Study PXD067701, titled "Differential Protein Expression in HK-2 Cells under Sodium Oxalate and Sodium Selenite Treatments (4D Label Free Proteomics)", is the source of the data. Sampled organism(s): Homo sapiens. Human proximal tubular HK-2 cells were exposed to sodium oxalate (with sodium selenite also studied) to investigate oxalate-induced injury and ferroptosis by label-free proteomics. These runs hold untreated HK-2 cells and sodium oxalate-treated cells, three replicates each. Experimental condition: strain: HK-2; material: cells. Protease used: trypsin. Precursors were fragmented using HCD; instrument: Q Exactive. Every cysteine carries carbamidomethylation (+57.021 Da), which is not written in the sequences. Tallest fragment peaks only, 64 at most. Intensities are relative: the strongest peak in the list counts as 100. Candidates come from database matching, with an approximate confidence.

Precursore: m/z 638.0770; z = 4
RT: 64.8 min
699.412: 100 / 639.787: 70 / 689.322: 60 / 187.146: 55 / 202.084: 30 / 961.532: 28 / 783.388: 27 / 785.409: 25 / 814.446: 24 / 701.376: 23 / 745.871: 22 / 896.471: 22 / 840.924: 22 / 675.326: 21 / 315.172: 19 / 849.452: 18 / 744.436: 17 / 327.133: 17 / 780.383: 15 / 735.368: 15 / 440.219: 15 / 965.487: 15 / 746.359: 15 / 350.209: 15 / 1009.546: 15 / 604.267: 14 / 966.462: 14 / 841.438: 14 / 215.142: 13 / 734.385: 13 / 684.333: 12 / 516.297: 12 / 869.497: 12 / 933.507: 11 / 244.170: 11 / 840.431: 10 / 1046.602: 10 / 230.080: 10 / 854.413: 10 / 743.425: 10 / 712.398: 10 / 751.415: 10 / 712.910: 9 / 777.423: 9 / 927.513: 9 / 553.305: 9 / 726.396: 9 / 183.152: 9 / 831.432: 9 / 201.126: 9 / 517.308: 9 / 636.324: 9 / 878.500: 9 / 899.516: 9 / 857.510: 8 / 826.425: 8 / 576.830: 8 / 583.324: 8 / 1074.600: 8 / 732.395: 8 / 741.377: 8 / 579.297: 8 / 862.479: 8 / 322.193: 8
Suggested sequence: SCENIHLHSEAVLCTVPNDLLK, probability 0.90
PTMs: only the fixed ones
Precursor error: +14.7 ppm
Explained intensity: 37%
Backbone bonds with an ion: 6 of 21
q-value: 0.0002
Precursor neutral mass: 2548.279 Da
Order not shown by the fragments: S1-E10, C14-V16, P17-D19, L20-K22
Ion assignments:
699.41,y_6
639.79,b_11²⁺
689.32,b_12²⁺
187.15,y_3²⁺
745.87,b_13²⁺
896.47,y_16-NH3²⁺
327.13,internal PND
440.22,internal PNDL
350.21,y_6²⁺
604.27,b_10²⁺
553.31,internal PNDLL